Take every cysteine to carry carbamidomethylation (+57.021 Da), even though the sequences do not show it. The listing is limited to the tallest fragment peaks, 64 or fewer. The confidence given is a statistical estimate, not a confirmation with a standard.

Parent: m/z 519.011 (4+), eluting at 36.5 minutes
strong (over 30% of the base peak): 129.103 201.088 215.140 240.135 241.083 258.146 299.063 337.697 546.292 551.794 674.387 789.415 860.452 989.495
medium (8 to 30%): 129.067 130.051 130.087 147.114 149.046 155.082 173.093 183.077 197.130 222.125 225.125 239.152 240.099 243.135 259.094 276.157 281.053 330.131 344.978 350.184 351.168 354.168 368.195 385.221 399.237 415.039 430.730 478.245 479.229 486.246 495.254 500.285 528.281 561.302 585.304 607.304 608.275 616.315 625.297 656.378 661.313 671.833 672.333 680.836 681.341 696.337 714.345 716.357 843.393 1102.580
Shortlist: {"QKQQEAEELEADIREEK": "99%"}
Modified residues: none
Monoisotopic mass: 2072.0022 Da
Share of listed intensity explained: 72%
Backbone bonds with an ion: 12 of 16
Observed mass: 2072.015 Da
Order not shown by the fragments: Q1-Q3, Q4-E5, R14-E15
Fragment matches:
y1-H2O+	129.10
y1-NH3+	130.09
y1+	147.11
int. EA-CO	173.09
int. EA-H2O	183.08
int. EA	201.09
int. EL-CO	215.14
int. EL-H2O	225.13
b2-H2O+	239.15
b2-NH3+	240.14
int. EE-H2O	241.08
int. EL	243.14
y2-H2O+	258.15
int. EE	259.09
y2+	276.16
int. EAE	330.13
y5++	337.70
y9+++	368.20
b3+	385.22
int. IRE	399.24
y7++	430.73
y8-H2O++	486.25
y8++	495.25
int. IREE	528.28
y9++	551.79
y4+	561.30
y10-H2O++	607.30
y10++	616.32
b5-NH3+	625.30
y5-H2O+	656.38
y11-H2O++	671.83
y11-H2O++ iso1	672.33
y5+	674.39
y11++	680.84
y11++ iso1	681.34
b6-NH3+	696.34
y12++	716.36
y6+	789.42
y7+	860.45
y8+	989.50
y9+	1102.58

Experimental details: Species: Homo sapiens. Proteolytic enzyme: trypsin. The method of fragmentation was HCD.